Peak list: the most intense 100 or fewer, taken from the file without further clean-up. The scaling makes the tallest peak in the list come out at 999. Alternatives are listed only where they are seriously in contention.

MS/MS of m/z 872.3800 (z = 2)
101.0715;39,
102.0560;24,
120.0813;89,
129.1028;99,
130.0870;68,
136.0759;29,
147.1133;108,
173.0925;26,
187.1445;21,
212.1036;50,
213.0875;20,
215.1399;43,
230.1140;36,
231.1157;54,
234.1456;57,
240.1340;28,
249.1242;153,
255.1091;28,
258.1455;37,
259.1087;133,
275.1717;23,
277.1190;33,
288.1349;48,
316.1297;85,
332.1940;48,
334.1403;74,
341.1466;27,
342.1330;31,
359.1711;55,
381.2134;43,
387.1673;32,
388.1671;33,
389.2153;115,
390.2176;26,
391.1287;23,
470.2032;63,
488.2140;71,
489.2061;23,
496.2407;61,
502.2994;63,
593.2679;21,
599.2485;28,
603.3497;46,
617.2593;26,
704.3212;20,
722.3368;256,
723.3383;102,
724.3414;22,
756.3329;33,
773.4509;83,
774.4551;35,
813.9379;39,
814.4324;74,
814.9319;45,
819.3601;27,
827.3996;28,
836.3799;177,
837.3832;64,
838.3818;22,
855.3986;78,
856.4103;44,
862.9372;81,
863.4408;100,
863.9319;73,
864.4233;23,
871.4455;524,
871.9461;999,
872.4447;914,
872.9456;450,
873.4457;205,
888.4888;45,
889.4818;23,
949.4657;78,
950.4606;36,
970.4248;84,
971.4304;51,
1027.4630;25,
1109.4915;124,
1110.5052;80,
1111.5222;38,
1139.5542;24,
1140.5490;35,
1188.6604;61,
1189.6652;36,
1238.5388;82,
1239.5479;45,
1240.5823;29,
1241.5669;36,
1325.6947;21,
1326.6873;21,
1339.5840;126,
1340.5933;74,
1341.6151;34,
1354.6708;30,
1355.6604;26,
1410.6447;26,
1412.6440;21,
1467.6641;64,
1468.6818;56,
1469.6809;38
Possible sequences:
#1 EFGATEC(cam)INPQ(deam)DFSK: 0.99
Modifications: carbamidomethylation on C7 and deamidation on Q11; Calculated mass: 1742.7458 Da; Precursor error: -0.2 ppm; Intensity explained: 32%; Backbone bonds with an ion: 12 of 14; Residues the ladder does not order: E1-F2, P10-Q11
Assignments: [(102.0560, "a1"), (120.0813, "immonium F"), (129.1028, "y1-H2O"), (130.0870, "y1-NH3"), (147.1133, "y1"), (173.0925, "int. AT"), (212.1036, "int. NP"), (230.1140, "int. GAT"), (234.1456, "y2"), (249.1242, "a2"), (259.1087, "b2-H2O"), (277.1190, "b2"), (316.1297, "b3-H2O"), (334.1403, "b3"), (341.1466, "int. NPQ(deam)"), (342.1330, "int. PQ(deam)D"), (381.2134, "y3"), (387.1673, "b4-H2O"), (388.1671, "int. C(cam)IN"), (391.1287, "int. TEC(cam)"), (488.2140, "b5-H2O"), (496.2407, "y4"), (617.2593, "b6-H2O"), (704.3212, "y6-H2O"), (722.3368, "y6"), (723.3383, "y6 isotope"), (724.3414, "y6 2nd isotope"), (819.3601, "y7-NH3"), (836.3799, "y7"), (837.3832, "y7 isotope"), (838.3818, "y7 2nd isotope"), (949.4657, "y8"), (950.4606, "y8 isotope"), (1109.4915, "y9"), (1238.5388, "y10"), (1239.5479, "y10 isotope"), (1339.5840, "y11"), (1340.5933, "y11 isotope")]

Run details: Taxonomy: Homo sapiens. Conditions of this sample: material: cells; extract: HLA class I bound peptides (immunoprecipitation); fraction: SCX fraction 1. Method used for fragmentation: HCD.